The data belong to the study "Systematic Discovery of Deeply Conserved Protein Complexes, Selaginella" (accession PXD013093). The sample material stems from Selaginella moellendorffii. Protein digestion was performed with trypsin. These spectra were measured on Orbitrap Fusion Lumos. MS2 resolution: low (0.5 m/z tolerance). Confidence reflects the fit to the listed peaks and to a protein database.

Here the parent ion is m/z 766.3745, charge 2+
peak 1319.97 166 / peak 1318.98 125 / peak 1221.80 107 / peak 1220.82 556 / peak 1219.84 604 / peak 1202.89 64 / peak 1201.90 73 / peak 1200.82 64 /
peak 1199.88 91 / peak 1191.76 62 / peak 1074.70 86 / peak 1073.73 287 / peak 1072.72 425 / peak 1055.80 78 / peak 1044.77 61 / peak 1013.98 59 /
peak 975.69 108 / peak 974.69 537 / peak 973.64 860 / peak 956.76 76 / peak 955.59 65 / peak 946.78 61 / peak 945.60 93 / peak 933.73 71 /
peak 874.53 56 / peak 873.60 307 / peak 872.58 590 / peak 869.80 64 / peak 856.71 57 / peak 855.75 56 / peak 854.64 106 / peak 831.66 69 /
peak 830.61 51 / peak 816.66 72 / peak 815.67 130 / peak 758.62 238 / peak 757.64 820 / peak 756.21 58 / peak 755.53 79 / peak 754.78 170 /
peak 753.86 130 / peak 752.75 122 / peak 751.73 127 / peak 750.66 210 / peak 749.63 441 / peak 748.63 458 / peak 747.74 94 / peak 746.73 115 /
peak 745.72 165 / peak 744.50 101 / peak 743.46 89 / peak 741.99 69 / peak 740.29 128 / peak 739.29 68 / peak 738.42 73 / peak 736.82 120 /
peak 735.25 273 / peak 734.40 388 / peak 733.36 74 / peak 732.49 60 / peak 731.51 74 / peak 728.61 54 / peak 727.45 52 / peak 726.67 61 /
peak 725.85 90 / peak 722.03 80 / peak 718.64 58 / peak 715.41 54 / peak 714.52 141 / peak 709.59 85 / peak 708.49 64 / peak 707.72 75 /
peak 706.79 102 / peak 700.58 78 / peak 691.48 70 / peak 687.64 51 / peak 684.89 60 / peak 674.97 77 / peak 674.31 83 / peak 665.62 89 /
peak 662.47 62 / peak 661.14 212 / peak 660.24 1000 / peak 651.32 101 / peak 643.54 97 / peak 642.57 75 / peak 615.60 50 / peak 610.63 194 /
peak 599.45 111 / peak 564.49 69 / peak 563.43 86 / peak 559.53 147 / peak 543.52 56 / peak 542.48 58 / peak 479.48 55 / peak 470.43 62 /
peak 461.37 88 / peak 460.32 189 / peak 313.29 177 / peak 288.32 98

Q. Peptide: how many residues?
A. It contains 14 residues.

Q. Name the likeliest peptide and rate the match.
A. NVVFVTGTDEHGEK
Match confidence: very high, 99%

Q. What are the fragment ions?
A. 313.29 = b3; 460.32 = b4; 470.43 = y4; 542.48 = b5-NH3; 559.53 = b5; 599.45 = y5; 610.63 = y11++; 642.57 = b6-H2O; 643.54 = b6-NH3; 660.24 = y12++; 709.59 = y13++; 714.52 = y6; 715.41 = y6 iso1; 757.64 = precursor-H2O++; 815.67 = y7; 816.66 = y7 iso1; 854.64 = y8-H2O; 855.75 = y8-H2O iso1; 872.58 = y8; 873.60 = y8 iso1; 933.73 = b9; 955.59 = y9-H2O; 973.64 = y9; 974.69 = y9 iso1; 1044.77 = b10-H2O; 1072.72 = y10; 1073.73 = y10 iso1; 1199.88 = b11; 1200.82 = b11 iso1; 1219.84 = y11; 1220.82 = y11 iso1; 1318.98 = y12

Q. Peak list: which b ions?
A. b3, b4, b5, b9 and b11.